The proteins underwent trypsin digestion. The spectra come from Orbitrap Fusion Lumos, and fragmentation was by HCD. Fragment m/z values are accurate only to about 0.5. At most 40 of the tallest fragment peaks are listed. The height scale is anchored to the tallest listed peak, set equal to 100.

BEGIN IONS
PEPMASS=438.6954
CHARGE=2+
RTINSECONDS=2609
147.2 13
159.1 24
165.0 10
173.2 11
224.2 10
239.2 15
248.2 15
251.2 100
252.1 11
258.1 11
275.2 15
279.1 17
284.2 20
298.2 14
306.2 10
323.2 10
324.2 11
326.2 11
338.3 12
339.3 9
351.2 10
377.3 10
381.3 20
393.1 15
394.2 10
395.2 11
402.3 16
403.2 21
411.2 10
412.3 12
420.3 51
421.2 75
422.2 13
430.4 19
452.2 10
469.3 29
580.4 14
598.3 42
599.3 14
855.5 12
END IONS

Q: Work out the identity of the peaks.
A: y1 +K = 147.2; y2 +Q = 275.2; y3 +H = 412.3; y4 +G = 469.3; y5 +E = 598.3; y6++ +Y = 381.3; b2 +DY = 279.1; y2-NH3 = 258.1; y3-NH3 = 395.2; y4-NH3 = 452.2; a2 = 251.2; y5 M+1 = 599.3

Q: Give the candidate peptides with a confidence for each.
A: DYEGHQK
ID confidence: firm, 99%

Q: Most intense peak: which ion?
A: m/z 251.2 corresponds to a2, i.e. the first 2 residues (DY), charge 1+, minus CO.

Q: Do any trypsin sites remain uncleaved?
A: Zero missed sites.

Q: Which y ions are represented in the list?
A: y1, y2, y3, y4, y5 and y6.